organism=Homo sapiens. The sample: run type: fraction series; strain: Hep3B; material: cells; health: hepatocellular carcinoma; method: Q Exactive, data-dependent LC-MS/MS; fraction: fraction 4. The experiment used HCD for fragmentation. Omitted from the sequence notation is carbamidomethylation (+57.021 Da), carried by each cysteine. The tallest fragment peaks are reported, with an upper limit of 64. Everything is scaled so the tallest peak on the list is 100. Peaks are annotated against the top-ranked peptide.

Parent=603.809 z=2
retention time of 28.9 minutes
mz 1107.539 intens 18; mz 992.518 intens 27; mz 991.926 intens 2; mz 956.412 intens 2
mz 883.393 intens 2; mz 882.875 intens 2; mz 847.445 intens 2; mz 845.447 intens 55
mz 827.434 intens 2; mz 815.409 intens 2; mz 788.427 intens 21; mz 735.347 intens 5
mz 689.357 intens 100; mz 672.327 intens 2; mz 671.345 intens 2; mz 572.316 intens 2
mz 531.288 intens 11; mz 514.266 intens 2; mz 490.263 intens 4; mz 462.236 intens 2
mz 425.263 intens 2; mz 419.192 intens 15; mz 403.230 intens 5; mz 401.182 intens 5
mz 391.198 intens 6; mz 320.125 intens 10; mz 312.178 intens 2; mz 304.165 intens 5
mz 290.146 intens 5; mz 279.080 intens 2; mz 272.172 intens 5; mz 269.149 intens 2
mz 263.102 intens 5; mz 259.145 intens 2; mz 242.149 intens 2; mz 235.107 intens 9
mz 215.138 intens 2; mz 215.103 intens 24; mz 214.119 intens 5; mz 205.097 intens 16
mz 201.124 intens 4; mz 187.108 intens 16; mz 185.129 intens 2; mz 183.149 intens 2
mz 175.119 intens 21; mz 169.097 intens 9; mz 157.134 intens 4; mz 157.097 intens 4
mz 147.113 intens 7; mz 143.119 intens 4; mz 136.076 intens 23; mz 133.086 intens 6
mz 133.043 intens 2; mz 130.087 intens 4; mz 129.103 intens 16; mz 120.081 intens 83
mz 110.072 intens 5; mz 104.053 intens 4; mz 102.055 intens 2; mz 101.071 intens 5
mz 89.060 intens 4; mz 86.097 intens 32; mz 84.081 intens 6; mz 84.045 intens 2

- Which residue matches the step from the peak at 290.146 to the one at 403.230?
  Measured gap 113.084 versus residue mass 113.084: a match to leucine or isoleucine (L/I).

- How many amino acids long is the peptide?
  11 residues.

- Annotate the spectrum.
  175.119: y1 +R; 290.146: y2 +D; 403.230: y3 +L; 531.288: y4 +Q; 689.357: y6 +SA; 788.427: y7 +V; 845.447: y8 +G; 992.518: y9 +F; 1107.539: y10 +D; 215.103: b2 +VD; 419.192: b4 +FG; 514.266: y4-17; 671.345: y6-18; 672.327: y6-17; 827.434: y8-18; 401.182: b4-18; 187.108: a2; 391.198: a4; 129.103: GV-28 internal; 157.097: GV internal; 205.097: FG internal; 235.107: DF-28 internal; 242.149: QL internal; 263.102: DF internal; 304.165: FGV internal; 320.125: DFG internal; 84.045: imm(Q-17); 86.097: imm(L/I); 101.071: imm(Q); 120.081: imm(F)

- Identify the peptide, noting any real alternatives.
  VDFGVSAQLDR (confidence 99%)

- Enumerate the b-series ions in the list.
  b2 and b4.

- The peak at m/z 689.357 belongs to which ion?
  m/z: 689.357 | Ion: y6 | Description: the last 6 residues (SAQLDR), charge 1+

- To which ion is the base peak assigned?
  The peak at m/z 689.357 comes from y6, that is, the last 6 residues (SAQLDR), charge 1+.

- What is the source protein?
  TRAF2 and NCK-interacting protein kinase (TNIK, Q9UKE5), residues 170 to 180 (not unique: other genes encoding it, 2).